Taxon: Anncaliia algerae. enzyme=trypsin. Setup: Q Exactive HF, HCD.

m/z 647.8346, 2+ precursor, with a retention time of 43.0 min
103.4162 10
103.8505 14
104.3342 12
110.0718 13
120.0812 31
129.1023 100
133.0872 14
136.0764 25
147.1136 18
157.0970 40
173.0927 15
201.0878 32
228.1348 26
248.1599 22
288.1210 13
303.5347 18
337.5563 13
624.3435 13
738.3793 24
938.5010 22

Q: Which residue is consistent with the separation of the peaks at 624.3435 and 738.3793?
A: With a residue mass of 114.0429, asparagine (N) matches the gap of 114.0358.

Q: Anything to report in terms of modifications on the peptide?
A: No, there is none to report.

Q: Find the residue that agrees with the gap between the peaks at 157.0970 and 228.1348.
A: A difference of 71.0378 is observed; it matches alanine (A), residue mass 71.0371.

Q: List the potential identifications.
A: GVAESLNYNVTK
Confidence in the match: confident

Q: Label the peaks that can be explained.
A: 129.1023 [a2]; 136.0764 [imm Y]; 147.1136 [y1]; 157.0970 [b2]; 173.0927 [AE-CO internal]; 201.0878 [AE internal]; 228.1348 [b3]; 248.1599 [y2]; 288.1210 [AES internal]; 624.3435 [y5]; 738.3793 [y6]; 938.5010 [y8]

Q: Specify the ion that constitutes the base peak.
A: m/z 129.1023 = a2; the first 2 residues (GV), charge 1+, minus CO.

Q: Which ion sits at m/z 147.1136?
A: m/z 147.1136: y1, the last residue (K), charge 1+.

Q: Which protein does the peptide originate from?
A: Polar tube protein 2 (H312_03393, A0A059EWU7), residues 195 to 206.